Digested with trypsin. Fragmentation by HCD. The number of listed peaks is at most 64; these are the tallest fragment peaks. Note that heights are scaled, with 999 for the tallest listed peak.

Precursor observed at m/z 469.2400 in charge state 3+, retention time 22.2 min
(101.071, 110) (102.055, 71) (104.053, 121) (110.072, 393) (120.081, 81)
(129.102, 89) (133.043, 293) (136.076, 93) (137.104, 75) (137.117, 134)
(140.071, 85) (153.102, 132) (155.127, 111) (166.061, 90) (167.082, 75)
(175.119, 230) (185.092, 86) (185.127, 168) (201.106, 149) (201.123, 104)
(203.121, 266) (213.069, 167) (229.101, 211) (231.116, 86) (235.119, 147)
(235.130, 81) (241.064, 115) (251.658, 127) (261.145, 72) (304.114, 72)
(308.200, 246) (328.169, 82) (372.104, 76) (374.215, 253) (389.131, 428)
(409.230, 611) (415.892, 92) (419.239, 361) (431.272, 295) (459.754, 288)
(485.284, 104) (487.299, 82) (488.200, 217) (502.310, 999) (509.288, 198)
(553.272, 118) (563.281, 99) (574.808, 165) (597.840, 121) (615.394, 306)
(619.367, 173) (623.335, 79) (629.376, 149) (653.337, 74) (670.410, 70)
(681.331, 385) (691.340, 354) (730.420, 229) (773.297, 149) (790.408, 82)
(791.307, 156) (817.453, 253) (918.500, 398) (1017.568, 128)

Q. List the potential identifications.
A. C(+57.02)PMVTSDIAQRK
Confidence in the match: very likely, 90%

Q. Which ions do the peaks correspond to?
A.
y4	502.310
y7++	409.230
b3	389.131
y8	918.500
y5	615.394
y3	431.272
a1	133.043
y8++	459.754
int MV-CO	203.121
y7	817.453
y5++	308.200
y6	730.420
b4	488.200
int PM	229.101
y9++	509.288
int IA	185.127
y10++	574.808
b7	791.307
int PM-CO	201.106
b7-H2O	773.297
y9	1017.568
y4++	251.658
immonium M	104.053
immonium Q	101.071
y4-NH3	485.284
int VT	201.123
y11+++	415.892
y1-H2O	129.102
int MV	231.116
int PMV	328.169
y11++	623.335
int TSD	304.114